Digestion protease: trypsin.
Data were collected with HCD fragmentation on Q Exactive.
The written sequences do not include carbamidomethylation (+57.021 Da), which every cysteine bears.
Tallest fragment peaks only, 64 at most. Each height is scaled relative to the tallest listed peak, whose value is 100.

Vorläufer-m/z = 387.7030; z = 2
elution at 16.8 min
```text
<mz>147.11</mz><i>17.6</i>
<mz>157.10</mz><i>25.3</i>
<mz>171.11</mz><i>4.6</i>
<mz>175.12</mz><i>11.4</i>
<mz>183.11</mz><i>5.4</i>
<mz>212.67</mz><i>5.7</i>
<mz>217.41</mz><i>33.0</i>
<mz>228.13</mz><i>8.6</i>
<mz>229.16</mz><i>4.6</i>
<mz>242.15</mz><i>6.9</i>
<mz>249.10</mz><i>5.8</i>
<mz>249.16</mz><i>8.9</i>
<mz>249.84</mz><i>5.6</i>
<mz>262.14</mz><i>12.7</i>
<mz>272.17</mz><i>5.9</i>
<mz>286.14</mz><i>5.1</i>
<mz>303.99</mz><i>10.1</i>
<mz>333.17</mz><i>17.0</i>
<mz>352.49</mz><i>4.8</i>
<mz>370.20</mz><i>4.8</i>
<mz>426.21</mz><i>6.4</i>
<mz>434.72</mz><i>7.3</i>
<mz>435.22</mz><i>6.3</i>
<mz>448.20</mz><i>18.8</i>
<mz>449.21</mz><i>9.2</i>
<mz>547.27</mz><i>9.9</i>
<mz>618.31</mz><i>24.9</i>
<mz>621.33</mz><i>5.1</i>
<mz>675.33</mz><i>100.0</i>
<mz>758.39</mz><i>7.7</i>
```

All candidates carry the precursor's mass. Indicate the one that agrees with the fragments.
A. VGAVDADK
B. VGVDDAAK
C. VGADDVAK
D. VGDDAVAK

A, sequence VGAVDADK.

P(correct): 0.99
Peak identities:
- 147.11: y1
- 262.14: y2
- 333.17: y3
- 448.20: y4
- 547.27: y5
- 618.31: y6
- 675.33: y7
- 157.10: b2
- 228.13: b3
- 171.11: AV internal
- 286.14: AVD internal